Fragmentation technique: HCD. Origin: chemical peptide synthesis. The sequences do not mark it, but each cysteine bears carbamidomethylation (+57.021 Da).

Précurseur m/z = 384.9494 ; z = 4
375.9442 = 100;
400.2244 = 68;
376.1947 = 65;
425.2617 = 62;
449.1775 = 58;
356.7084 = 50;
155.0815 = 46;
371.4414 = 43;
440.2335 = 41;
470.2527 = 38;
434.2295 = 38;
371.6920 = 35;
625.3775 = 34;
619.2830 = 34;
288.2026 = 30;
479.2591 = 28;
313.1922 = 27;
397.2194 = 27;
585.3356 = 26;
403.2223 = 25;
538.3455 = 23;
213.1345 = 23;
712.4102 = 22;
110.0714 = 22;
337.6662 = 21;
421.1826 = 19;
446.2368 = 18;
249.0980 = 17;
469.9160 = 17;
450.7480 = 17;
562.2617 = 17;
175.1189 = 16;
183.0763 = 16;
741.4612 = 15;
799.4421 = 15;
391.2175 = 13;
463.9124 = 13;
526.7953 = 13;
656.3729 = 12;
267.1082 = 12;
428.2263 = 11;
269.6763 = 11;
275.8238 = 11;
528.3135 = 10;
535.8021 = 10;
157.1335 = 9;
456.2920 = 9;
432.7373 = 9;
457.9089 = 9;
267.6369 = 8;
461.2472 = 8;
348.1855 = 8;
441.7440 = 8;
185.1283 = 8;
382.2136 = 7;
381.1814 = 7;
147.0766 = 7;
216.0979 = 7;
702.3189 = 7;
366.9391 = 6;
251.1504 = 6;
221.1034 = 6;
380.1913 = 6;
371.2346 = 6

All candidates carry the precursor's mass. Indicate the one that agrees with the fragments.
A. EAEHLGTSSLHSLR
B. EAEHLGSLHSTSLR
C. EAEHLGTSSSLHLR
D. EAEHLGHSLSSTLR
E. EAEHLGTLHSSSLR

Result: C, EAEHLGTSSSLHLR. Matched fragment ions of the b and y series: 14 for A, 8 for B, 18 for C, 9 for D and 10 for E.

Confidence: confident
Peak identities:
175.1189 y1
288.2026 y2
425.2617 y3
213.1345 y3^2
538.3455 y4
269.6763 y4^2
625.3775 y5
313.1922 y5^2
712.4102 y6
356.7084 y6^2
799.4421 y7
400.2244 y7^2
450.7480 y8^2
479.2591 y9^2
535.8021 y10^2
403.2223 y11^3
446.2368 y12^3
469.9160 y13^3
391.2175 y7-18^2
441.7440 y8-18^2
470.2527 y9-18^2
526.7953 y10-18^2
183.0763 b2-18
449.1775 b4-18
562.2617 b5-18
619.2830 b6-18
249.0980 internal EH-18
251.1504 internal HL
267.1082 internal EH
380.1913 internal EHL
110.0714 H immonium